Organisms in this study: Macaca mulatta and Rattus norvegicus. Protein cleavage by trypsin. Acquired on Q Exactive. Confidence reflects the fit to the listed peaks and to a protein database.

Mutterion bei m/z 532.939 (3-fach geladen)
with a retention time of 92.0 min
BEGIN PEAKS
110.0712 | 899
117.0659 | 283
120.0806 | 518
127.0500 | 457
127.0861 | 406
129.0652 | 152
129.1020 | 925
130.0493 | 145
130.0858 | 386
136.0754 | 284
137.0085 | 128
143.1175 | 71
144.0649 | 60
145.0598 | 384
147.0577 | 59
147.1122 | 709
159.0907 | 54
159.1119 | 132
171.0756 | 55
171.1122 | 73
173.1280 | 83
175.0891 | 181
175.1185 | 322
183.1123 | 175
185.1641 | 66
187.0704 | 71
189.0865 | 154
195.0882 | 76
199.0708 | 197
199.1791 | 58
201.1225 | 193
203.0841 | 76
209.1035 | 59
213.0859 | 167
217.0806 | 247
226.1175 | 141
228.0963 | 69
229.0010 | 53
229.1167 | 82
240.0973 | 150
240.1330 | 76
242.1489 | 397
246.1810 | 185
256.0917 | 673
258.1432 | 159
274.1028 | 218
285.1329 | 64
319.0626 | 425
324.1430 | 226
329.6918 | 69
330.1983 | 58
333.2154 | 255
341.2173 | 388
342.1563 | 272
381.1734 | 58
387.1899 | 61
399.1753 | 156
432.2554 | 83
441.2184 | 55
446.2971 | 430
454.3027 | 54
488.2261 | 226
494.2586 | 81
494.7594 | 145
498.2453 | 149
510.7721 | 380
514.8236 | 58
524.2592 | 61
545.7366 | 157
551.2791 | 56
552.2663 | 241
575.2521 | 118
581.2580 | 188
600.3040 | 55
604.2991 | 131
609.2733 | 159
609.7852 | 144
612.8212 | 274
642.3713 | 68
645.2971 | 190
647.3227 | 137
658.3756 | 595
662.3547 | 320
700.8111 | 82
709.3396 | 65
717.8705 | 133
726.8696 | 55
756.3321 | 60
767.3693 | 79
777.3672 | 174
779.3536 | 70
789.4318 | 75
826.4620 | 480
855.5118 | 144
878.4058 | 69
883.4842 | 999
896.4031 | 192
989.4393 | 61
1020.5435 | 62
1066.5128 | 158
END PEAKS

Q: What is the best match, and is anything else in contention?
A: GSEVGFHGPAPDISVK (99%)

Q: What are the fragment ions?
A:
147.1122,y1+ +K
246.1810,y2+ +V
333.2154,y3+ +S
446.2971,y4+ +I
658.3756,y6+ +PD
329.6918,y6++
826.4620,y8+ +PA
883.4842,y9+ +G
1020.5435,y10+ +H
510.7721,y10++
612.8212,y12++ +GF
662.3547,y13++ +V
726.8696,y14++ +E
145.0598,b2+ +GS
274.1028,b3+ +E
129.1020,y1-H2O+
130.0858,y1-NH3+
717.8705,y14-H2O++
127.0500,b2-H2O+
256.0917,b3-H2O+
117.0659,a2+
173.1280,int(IS-CO)
183.1123,int(IS-H2O)
189.0865,int(SE-CO)
195.0882,int(HG)
199.0708,int(SE-H2O)
201.1225,int(IS)
213.0859,int(PD)
217.0806,int(SE)
226.1175,int(GPA)
229.1167,int(EV)
285.1329,int(FH)
342.1563,int(GFH)
381.1734,int(PAPD)
399.1753,int(GFHG)
494.2586,int(PAPDI)
110.0712,imm(H)
120.0806,imm(F)

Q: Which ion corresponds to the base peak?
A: m/z 883.4842 = y9+; the last 9 residues (GPAPDISVK), charge 1+.

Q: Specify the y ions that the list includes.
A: y1, y2, y3, y4, y6, y8, y9, y10, y12, y13 and y14.

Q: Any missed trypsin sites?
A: No site was missed.